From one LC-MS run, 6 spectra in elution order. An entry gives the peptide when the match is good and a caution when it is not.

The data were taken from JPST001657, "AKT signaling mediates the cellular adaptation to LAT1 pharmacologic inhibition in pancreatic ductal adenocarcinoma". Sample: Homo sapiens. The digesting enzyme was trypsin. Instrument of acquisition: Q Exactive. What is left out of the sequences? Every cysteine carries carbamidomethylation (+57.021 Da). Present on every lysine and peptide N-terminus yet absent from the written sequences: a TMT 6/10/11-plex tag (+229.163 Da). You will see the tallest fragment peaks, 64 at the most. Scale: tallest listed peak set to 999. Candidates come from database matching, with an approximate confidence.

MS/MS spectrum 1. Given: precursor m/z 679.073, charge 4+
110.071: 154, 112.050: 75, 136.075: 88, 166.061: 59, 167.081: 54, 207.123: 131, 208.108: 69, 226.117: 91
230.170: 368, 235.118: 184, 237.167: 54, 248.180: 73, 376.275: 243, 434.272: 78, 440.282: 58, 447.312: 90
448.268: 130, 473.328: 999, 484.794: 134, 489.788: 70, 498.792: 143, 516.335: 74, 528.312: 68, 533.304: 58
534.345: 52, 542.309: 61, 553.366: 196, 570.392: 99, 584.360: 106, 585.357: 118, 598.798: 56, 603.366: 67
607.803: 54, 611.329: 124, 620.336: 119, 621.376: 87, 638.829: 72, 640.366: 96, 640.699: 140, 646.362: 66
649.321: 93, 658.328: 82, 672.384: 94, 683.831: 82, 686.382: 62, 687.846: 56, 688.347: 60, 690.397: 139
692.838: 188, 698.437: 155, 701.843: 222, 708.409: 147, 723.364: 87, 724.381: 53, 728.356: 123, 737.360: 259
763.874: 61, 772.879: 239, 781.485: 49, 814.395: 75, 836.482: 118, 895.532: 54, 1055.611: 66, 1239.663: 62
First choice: YRPGYSSSSTS(ph)AAM(ox)PHSSSAK
Posterior probability: 20%
Could also be: YRPGYSSSSTSAAM(ox)PHS(ph)SSAK (15%); YRPGYSSSS(ph)TSAAM(ox)PHSSSAK (15%); YRPGYS(ph)SSSTSAAM(ox)PHSSSAK (10%)
The peaks do not settle the modification site.
Precursor neutral mass: 2712.263 Da
What each peak is (best match):
110.071: 154 H immonium, 112.050: 75 unassigned, 136.075: 88 Y immonium, 166.061: 59 unassigned, 167.081: 54 unassigned, 207.123: 131 unassigned, 208.108: 69 unassigned, 226.117: 91 unassigned
230.170: 368 intact tag, 235.118: 184 unassigned, 237.167: 54 unassigned, 248.180: 73 unassigned, 376.275: 243 y1, 434.272: 78 unassigned, 440.282: 58 unassigned, 447.312: 90 y2
448.268: 130 unassigned, 473.328: 999 unassigned, 484.794: 134 unassigned, 489.788: 70 unassigned, 498.792: 143 unassigned, 516.335: 74 y3-H2O, 528.312: 68 unassigned, 533.304: 58 unassigned
534.345: 52 y3, 542.309: 61 unassigned, 553.366: 196 unassigned, 570.392: 99 unassigned, 584.360: 106 unassigned, 585.357: 118 unassigned, 598.798: 56 b9-H2O++, 603.366: 67 y4-H2O
607.803: 54 b9++, 611.329: 124 unassigned, 620.336: 119 unassigned, 621.376: 87 y4, 638.829: 72 unassigned, 640.366: 96 unassigned, 640.699: 140 unassigned, 646.362: 66 unassigned
649.321: 93 b10-H2O++, 658.328: 82 b10++, 672.384: 94 unassigned, 683.831: 82 unassigned, 686.382: 62 b4-NH3, 687.846: 56 unassigned, 688.347: 60 unassigned, 690.397: 139 y5-H2O
692.838: 188 b11-H3PO4++, 698.437: 155 unassigned, 701.843: 222 unassigned, 708.409: 147 y5, 723.364: 87 unassigned, 724.381: 53 unassigned, 728.356: 123 b12-H3PO4++, 737.360: 259 unassigned
763.874: 61 b13-H3PO4++, 772.879: 239 unassigned, 781.485: 49 unassigned, 814.395: 75 unassigned, 836.482: 118 unassigned, 895.532: 54 unassigned, 1055.611: 66 unassigned, 1239.663: 62 unassigned

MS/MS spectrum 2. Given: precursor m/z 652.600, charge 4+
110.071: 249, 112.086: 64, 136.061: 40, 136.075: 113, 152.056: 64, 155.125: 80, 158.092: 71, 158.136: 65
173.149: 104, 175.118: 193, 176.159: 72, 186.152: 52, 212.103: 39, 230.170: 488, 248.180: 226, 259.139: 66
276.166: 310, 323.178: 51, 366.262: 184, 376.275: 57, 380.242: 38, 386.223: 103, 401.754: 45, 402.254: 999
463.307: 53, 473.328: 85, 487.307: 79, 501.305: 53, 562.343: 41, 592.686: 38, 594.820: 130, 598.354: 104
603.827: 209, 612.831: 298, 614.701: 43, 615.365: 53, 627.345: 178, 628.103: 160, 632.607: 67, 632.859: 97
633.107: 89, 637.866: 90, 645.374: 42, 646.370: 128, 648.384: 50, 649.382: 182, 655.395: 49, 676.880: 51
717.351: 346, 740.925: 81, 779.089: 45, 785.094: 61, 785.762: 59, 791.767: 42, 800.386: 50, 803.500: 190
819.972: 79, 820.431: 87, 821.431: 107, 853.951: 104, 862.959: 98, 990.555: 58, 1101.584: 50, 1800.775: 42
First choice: TKDPTHDVKT(ph)PNTETR
Posterior probability: 99%
Molecular formula: C100[13C]12H187N27[15N]3O38P; Monoisotopic mass: 2606.3674 Da; Precursor neutral mass: 2606.371 Da
What each peak is:
110.071: 249 H immonium, 112.086: 64 R-NH3 immonium, 136.061: 40 unassigned, 136.075: 113 unassigned, 152.056: 64 unassigned, 155.125: 80 unassigned, 158.092: 71 y1-NH3, 158.136: 65 unassigned
173.149: 104 unassigned, 175.118: 193 y1, 176.159: 72 unassigned, 186.152: 52 unassigned, 212.103: 39 unassigned, 230.170: 488 intact tag, 248.180: 226 unassigned, 259.139: 66 y2-NH3
276.166: 310 y2, 323.178: 51 unassigned, 366.262: 184 unassigned, 376.275: 57 unassigned, 380.242: 38 unassigned, 386.223: 103 unassigned, 401.754: 45 unassigned, 402.254: 999 b3++
463.307: 53 unassigned, 473.328: 85 unassigned, 487.307: 79 unassigned, 501.305: 53 b5++, 562.343: 41 unassigned, 592.686: 38 unassigned, 594.820: 130 unassigned, 598.354: 104 unassigned
603.827: 209 unassigned, 612.831: 298 unassigned, 614.701: 43 unassigned, 615.365: 53 unassigned, 627.345: 178 b7++, 628.103: 160 prec-H3PO4++++, 632.607: 67 unassigned, 632.859: 97 unassigned
633.107: 89 unassigned, 637.866: 90 unassigned, 645.374: 42 unassigned, 646.370: 128 unassigned, 648.384: 50 unassigned, 649.382: 182 unassigned, 655.395: 49 unassigned, 676.880: 51 b8++
717.351: 346 y6, 740.925: 81 unassigned, 779.089: 45 unassigned, 785.094: 61 unassigned, 785.762: 59 unassigned, 791.767: 42 unassigned, 800.386: 50 y7-H3PO4, 803.500: 190 b3
819.972: 79 unassigned, 820.431: 87 unassigned, 821.431: 107 unassigned, 853.951: 104 y13-H3PO4++, 862.959: 98 unassigned, 990.555: 58 unassigned, 1101.584: 50 unassigned, 1800.775: 42 unassigned

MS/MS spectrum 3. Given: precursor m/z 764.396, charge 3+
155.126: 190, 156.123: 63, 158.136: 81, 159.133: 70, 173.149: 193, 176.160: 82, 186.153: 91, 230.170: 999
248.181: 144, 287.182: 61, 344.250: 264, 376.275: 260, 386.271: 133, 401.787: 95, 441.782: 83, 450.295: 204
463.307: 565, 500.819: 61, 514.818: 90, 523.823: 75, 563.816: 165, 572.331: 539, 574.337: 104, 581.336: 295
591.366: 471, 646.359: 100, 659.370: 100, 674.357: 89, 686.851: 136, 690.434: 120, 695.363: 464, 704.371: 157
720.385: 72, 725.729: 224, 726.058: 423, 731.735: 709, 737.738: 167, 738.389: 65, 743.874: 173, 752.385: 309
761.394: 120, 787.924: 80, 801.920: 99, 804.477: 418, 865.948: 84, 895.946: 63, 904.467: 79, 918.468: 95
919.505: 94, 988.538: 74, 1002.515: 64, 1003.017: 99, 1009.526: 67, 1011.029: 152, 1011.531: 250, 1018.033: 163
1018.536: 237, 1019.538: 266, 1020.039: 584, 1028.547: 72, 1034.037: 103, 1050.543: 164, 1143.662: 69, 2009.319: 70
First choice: RSKS(ph)EDMDNVQSK
Posterior probability: 75%
Could also be: RS(ph)KSEDMDNVQSK (25%)
The peaks do not settle the modification site.
Precursor neutral mass: 2290.166 Da
What each peak is (best match):
155.126: 190 unassigned, 156.123: 63 unassigned, 158.136: 81 unassigned, 159.133: 70 unassigned, 173.149: 193 unassigned, 176.160: 82 unassigned, 186.153: 91 unassigned, 230.170: 999 intact tag
248.181: 144 unassigned, 287.182: 61 y3-H2O++, 344.250: 264 unassigned, 376.275: 260 y1, 386.271: 133 b1, 401.787: 95 unassigned, 441.782: 83 unassigned, 450.295: 204 b4-H3PO4++
463.307: 565 y2, 500.819: 61 unassigned, 514.818: 90 b5-H3PO4++, 523.823: 75 unassigned, 563.816: 165 unassigned, 572.331: 539 b6-H3PO4++, 574.337: 104 y3-NH3, 581.336: 295 unassigned
591.366: 471 y3, 646.359: 100 unassigned, 659.370: 100 unassigned, 674.357: 89 unassigned, 686.851: 136 unassigned, 690.434: 120 y4, 695.363: 464 b8-H3PO4++, 704.371: 157 unassigned
720.385: 72 unassigned, 725.729: 224 unassigned, 726.058: 423 unassigned, 731.735: 709 prec-H3PO4+++, 737.738: 167 unassigned, 738.389: 65 unassigned, 743.874: 173 unassigned, 752.385: 309 b9-H3PO4++
761.394: 120 unassigned, 787.924: 80 unassigned, 801.920: 99 b10-H3PO4++, 804.477: 418 y5, 865.948: 84 b11-H3PO4++, 895.946: 63 unassigned, 904.467: 79 y12-H3PO4++, 918.468: 95 unassigned
919.505: 94 y6, 988.538: 74 unassigned, 1002.515: 64 unassigned, 1003.017: 99 unassigned, 1009.526: 67 unassigned, 1011.029: 152 unassigned, 1011.531: 250 unassigned, 1018.033: 163 unassigned
1018.536: 237 unassigned, 1019.538: 266 unassigned, 1020.039: 584 unassigned, 1028.547: 72 unassigned, 1034.037: 103 unassigned, 1050.543: 164 y7, 1143.662: 69 unassigned, 2009.319: 70 unassigned

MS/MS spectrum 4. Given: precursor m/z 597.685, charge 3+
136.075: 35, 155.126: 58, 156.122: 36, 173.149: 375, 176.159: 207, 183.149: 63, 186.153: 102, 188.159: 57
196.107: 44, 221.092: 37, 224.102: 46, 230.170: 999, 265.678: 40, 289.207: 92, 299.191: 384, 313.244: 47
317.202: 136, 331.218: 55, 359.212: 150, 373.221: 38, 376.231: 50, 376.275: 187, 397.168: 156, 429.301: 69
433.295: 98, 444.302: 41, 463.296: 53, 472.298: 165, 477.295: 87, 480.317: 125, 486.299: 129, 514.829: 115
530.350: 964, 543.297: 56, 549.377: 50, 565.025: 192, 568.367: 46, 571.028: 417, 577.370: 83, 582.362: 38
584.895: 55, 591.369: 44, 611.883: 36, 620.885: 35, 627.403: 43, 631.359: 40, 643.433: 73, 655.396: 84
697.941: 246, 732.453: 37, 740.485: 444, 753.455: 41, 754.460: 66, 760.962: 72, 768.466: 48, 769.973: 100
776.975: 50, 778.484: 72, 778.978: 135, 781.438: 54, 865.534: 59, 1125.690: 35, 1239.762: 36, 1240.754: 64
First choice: S(ph)PEAKPLPGK
Posterior probability: 99%
Molecular formula: C70[13C]12H139N15[15N]3O23P; Monoisotopic mass: 1790.0312 Da; Precursor neutral mass: 1790.033 Da
What each peak is:
136.075: 35 unassigned, 155.126: 58 unassigned, 156.122: 36 unassigned, 173.149: 375 unassigned, 176.159: 207 unassigned, 183.149: 63 unassigned, 186.153: 102 unassigned, 188.159: 57 unassigned
196.107: 44 unassigned, 221.092: 37 unassigned, 224.102: 46 unassigned, 230.170: 999 intact tag, 265.678: 40 y3++, 289.207: 92 unassigned, 299.191: 384 unassigned, 313.244: 47 unassigned
317.202: 136 unassigned, 331.218: 55 unassigned, 359.212: 150 unassigned, 373.221: 38 unassigned, 376.231: 50 unassigned, 376.275: 187 y1, 397.168: 156 b1, 429.301: 69 unassigned
433.295: 98 y2, 444.302: 41 unassigned, 463.296: 53 unassigned, 472.298: 165 unassigned, 477.295: 87 b5-H3PO4++, 480.317: 125 unassigned, 486.299: 129 unassigned, 514.829: 115 unassigned
530.350: 964 y3, 543.297: 56 unassigned, 549.377: 50 y6++, 565.025: 192 prec-H3PO4+++, 568.367: 46 unassigned, 571.028: 417 unassigned, 577.370: 83 unassigned, 582.362: 38 b7-H3PO4++
584.895: 55 y7++, 591.369: 44 unassigned, 611.883: 36 unassigned, 620.885: 35 unassigned, 627.403: 43 unassigned, 631.359: 40 unassigned, 643.433: 73 y4, 655.396: 84 PEAK internal
697.941: 246 y9++, 732.453: 37 unassigned, 740.485: 444 y5, 753.455: 41 unassigned, 754.460: 66 unassigned, 760.962: 72 unassigned, 768.466: 48 unassigned, 769.973: 100 unassigned
776.975: 50 unassigned, 778.484: 72 unassigned, 778.978: 135 unassigned, 781.438: 54 unassigned, 865.534: 59 PEAKPL internal, 1125.690: 35 unassigned, 1239.762: 36 unassigned, 1240.754: 64 unassigned

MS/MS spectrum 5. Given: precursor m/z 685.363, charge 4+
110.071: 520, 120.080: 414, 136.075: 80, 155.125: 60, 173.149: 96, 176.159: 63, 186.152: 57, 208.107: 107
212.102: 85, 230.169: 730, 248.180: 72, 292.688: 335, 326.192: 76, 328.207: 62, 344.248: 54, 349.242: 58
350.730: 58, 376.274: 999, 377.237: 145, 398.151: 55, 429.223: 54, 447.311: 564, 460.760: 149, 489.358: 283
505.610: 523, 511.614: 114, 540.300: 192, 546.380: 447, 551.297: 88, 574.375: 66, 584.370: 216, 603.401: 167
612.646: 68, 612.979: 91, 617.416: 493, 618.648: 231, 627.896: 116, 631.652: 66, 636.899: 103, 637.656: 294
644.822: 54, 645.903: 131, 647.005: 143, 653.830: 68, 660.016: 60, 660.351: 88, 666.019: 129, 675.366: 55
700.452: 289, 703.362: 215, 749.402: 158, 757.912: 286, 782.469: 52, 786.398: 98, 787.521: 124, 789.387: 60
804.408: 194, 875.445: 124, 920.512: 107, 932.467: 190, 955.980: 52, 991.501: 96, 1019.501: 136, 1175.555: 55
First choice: RSLS(ph)EEKEDHSDGLAGLK
Posterior probability: 60%
Could also be: RS(ph)LSEEKEDHSDGLAGLK (40%)
The peaks do not settle the modification site.
Precursor neutral mass: 2737.423 Da
What each peak is (best match):
110.071: 520 H immonium, 120.080: 414 unassigned, 136.075: 80 unassigned, 155.125: 60 unassigned, 173.149: 96 unassigned, 176.159: 63 unassigned, 186.152: 57 unassigned, 208.107: 107 unassigned
212.102: 85 unassigned, 230.169: 730 intact tag, 248.180: 72 unassigned, 292.688: 335 unassigned, 326.192: 76 unassigned, 328.207: 62 b4-H3PO4++, 344.248: 54 unassigned, 349.242: 58 unassigned
350.730: 58 unassigned, 376.274: 999 y1, 377.237: 145 unassigned, 398.151: 55 unassigned, 429.223: 54 unassigned, 447.311: 564 unassigned, 460.760: 149 unassigned, 489.358: 283 y2
505.610: 523 unassigned, 511.614: 114 unassigned, 540.300: 192 unassigned, 546.380: 447 y3, 551.297: 88 unassigned, 574.375: 66 unassigned, 584.370: 216 unassigned, 603.401: 167 unassigned
612.646: 68 unassigned, 612.979: 91 unassigned, 617.416: 493 y4, 618.648: 231 unassigned, 627.896: 116 unassigned, 631.652: 66 unassigned, 636.899: 103 unassigned, 637.656: 294 unassigned
644.822: 54 unassigned, 645.903: 131 unassigned, 647.005: 143 unassigned, 653.830: 68 unassigned, 660.016: 60 unassigned, 660.351: 88 unassigned, 666.019: 129 unassigned, 675.366: 55 unassigned
700.452: 289 unassigned, 703.362: 215 unassigned, 749.402: 158 unassigned, 757.912: 286 b9-H3PO4++, 782.469: 52 unassigned, 786.398: 98 unassigned, 787.521: 124 y6, 789.387: 60 unassigned
804.408: 194 unassigned, 875.445: 124 unassigned, 920.512: 107 unassigned, 932.467: 190 unassigned, 955.980: 52 b13-H3PO4++, 991.501: 96 unassigned, 1019.501: 136 unassigned, 1175.555: 55 unassigned

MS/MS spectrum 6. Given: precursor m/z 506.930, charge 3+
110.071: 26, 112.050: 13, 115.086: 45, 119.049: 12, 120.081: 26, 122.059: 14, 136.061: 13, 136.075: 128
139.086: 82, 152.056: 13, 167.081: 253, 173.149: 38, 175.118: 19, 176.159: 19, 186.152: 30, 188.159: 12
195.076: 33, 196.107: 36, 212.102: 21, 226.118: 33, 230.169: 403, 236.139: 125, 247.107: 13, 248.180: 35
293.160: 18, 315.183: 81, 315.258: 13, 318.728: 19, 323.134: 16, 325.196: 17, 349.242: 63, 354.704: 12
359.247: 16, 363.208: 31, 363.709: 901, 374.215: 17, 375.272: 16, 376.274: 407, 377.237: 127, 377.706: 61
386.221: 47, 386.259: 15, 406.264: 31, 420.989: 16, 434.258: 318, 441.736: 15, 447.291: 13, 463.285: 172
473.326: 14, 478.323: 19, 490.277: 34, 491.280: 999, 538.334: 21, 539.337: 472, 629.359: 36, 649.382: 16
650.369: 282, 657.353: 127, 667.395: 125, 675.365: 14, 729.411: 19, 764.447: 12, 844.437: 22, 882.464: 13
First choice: FGGPS(ph)PQYK
Posterior probability: 99%
Molecular formula: C62[13C]8H106N13[15N]2O20P; Monoisotopic mass: 1517.7685 Da; Precursor neutral mass: 1517.768 Da
What each peak is:
110.071: 26 unassigned, 112.050: 13 unassigned, 115.086: 45 unassigned, 119.049: 12 unassigned, 120.081: 26 F immonium, 122.059: 14 unassigned, 136.061: 13 unassigned, 136.075: 128 Y immonium
139.086: 82 unassigned, 152.056: 13 unassigned, 167.081: 253 unassigned, 173.149: 38 unassigned, 175.118: 19 unassigned, 176.159: 19 unassigned, 186.152: 30 unassigned, 188.159: 12 unassigned
195.076: 33 unassigned, 196.107: 36 unassigned, 212.102: 21 GGP internal, 226.118: 33 PQ internal, 230.169: 403 intact tag, 236.139: 125 unassigned, 247.107: 13 unassigned, 248.180: 35 unassigned
293.160: 18 unassigned, 315.183: 81 unassigned, 315.258: 13 unassigned, 318.728: 19 unassigned, 323.134: 16 unassigned, 325.196: 17 unassigned, 349.242: 63 a1, 354.704: 12 unassigned
359.247: 16 y1-NH3, 363.208: 31 unassigned, 363.709: 901 unassigned, 374.215: 17 y4-NH3++, 375.272: 16 unassigned, 376.274: 407 y1, 377.237: 127 b1, 377.706: 61 unassigned
386.221: 47 unassigned, 386.259: 15 unassigned, 406.264: 31 a2, 420.989: 16 unassigned, 434.258: 318 b2, 441.736: 15 unassigned, 447.291: 13 unassigned, 463.285: 172 a3
473.326: 14 unassigned, 478.323: 19 unassigned, 490.277: 34 unassigned, 491.280: 999 b3, 538.334: 21 unassigned, 539.337: 472 y2, 629.359: 36 unassigned, 649.382: 16 y3-H2O
650.369: 282 y3-NH3, 657.353: 127 b5-H3PO4, 667.395: 125 y3, 675.365: 14 unassigned, 729.411: 19 unassigned, 764.447: 12 y4, 844.437: 22 unassigned, 882.464: 13 b7-H3PO4